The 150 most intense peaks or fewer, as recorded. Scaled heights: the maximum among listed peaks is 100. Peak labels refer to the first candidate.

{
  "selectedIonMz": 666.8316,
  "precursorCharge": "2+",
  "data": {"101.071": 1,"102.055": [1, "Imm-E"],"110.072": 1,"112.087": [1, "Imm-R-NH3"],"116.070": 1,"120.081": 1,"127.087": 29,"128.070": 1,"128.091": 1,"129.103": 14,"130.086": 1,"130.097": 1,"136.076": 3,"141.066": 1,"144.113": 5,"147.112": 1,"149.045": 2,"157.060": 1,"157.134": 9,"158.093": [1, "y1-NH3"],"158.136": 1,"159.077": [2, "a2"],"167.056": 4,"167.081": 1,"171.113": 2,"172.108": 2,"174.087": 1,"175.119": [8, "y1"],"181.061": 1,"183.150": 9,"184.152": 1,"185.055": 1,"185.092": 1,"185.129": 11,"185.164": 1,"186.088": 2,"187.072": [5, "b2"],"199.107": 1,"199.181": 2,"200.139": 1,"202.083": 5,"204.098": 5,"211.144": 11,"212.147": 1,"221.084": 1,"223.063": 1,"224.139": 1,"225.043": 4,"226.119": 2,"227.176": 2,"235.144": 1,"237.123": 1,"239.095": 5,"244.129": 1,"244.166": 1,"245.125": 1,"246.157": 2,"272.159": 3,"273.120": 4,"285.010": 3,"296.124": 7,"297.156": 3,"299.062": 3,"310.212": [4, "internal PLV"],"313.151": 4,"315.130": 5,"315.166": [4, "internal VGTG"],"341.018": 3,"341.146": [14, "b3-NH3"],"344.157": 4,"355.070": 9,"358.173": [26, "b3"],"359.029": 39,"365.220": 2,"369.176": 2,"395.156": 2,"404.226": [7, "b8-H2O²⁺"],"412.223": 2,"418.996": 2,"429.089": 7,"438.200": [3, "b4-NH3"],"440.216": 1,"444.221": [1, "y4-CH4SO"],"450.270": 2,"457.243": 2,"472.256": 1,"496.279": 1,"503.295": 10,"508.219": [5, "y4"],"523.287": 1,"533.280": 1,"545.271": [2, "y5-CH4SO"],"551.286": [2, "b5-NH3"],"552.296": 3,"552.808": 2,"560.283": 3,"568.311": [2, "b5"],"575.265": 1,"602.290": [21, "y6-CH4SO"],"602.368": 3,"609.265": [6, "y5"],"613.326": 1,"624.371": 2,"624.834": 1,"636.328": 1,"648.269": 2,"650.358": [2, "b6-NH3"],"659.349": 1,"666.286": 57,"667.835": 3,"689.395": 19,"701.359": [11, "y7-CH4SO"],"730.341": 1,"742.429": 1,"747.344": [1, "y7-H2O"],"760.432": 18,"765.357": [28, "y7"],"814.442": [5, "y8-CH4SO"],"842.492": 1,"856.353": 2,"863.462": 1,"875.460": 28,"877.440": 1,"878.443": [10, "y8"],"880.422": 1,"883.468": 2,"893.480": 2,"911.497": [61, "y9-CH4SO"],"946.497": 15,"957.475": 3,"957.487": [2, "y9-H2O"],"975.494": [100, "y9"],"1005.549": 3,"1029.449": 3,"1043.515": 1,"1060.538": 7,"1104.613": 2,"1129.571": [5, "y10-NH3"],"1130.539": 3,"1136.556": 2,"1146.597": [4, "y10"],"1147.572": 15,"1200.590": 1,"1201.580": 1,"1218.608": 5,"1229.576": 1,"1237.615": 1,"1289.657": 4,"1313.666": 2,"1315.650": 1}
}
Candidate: ADK(carb)PLVGTGM(ox)ER (0.85)
Mods: carbamylation on K3 and oxidation on M10
Precursor error: -1.3 ppm
Share of listed intensity explained: 41%
Bonds covered: 7 of 11
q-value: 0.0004
Observed mass: 1331.649 Da

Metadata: The sample comes from Enterobacter cloacae. The sample: strain: ATCC 23355; material: cell lysate; extract: streptavidin enrichment of click-labelled proteins. enzyme=trypsin. Mass spectrometer: Q Exactive Plus. Peaks come from MaxQuant's processed lists, in which most multiply charged fragments are given as 1+.